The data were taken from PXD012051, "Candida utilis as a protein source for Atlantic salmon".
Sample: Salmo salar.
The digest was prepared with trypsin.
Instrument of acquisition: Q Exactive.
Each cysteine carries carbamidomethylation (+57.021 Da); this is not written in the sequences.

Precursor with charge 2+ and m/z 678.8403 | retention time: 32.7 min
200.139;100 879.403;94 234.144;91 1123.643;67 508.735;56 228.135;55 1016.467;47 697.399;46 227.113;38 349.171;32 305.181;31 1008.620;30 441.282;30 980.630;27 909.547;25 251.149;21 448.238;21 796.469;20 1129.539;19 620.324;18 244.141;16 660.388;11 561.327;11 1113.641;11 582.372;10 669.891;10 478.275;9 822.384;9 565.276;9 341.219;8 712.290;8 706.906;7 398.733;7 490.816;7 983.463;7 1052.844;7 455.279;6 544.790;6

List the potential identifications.
NIIHGSDSLDSAK (0.99)

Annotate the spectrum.
200.139  a(2)
228.135  b(2)
251.149  internal IH
305.181  y(3)
341.219  b(3)
478.275  b(4)
508.735  y(10)^2+
565.276  y(11)^2+
620.324  y(6)
822.384  y(8)
879.403  y(9)
1016.467  y(10)
1129.539  y(11)
Looks chimeric with: SRPLKDVLVDSK/2 at m/z 678.90, with y(2) 234.144, b(2) 244.141, y(3) 349.171, y(4) 448.238, y(5) 561.327, b(5) 582.372, y(6) 660.388, b(6) 697.399, b(7) 796.469, b(8) 909.547, b(9) 1008.620, b(10) 1123.643